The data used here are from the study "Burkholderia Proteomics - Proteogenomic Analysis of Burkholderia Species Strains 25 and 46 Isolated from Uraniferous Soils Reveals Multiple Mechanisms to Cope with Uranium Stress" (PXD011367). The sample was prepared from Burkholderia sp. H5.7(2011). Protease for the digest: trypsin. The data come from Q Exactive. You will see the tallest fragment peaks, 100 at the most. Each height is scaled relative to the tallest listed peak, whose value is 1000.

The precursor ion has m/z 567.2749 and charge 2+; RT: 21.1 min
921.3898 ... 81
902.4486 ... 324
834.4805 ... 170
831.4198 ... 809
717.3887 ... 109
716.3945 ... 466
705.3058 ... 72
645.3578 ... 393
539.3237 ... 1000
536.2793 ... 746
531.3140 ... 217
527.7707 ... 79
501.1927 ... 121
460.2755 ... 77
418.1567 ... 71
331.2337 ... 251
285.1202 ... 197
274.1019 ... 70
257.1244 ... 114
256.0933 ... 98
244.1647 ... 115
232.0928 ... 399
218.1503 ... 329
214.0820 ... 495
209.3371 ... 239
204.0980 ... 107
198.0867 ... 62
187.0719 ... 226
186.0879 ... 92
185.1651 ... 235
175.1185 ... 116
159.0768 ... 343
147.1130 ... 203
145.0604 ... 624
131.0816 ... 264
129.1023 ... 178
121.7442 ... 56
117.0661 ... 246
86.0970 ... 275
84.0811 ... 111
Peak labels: immonium K-NH3 (84.0811) | immonium L/I (86.0970) | a2 (117.0661) | y1-H2O (129.1023) | internal-SA-CO (131.0816) | b2 (145.0604) | y1 (147.1130) | internal-SA (159.0768) | internal-AN (186.0879) | internal-AD (187.0719) | a3 (204.0980) | b3-H2O (214.0820) | y2 (218.1503) | b3 (232.0928) | internal-SAD-H2O (256.0933) | internal-ANA (257.1244) | internal-SAD (274.1019) | b4-H2O (285.1202) | y3 (331.2337) | b5 (418.1567) | y4 (460.2755) | y5 (531.3140) | y6 (645.3578) | y7 (716.3945) | y8 (831.4198)
Leading candidate: SGSADANAELAK
Assignment confidence: very strong
Calculated mass: 1132.5360 Da; Matched intensity: 65%; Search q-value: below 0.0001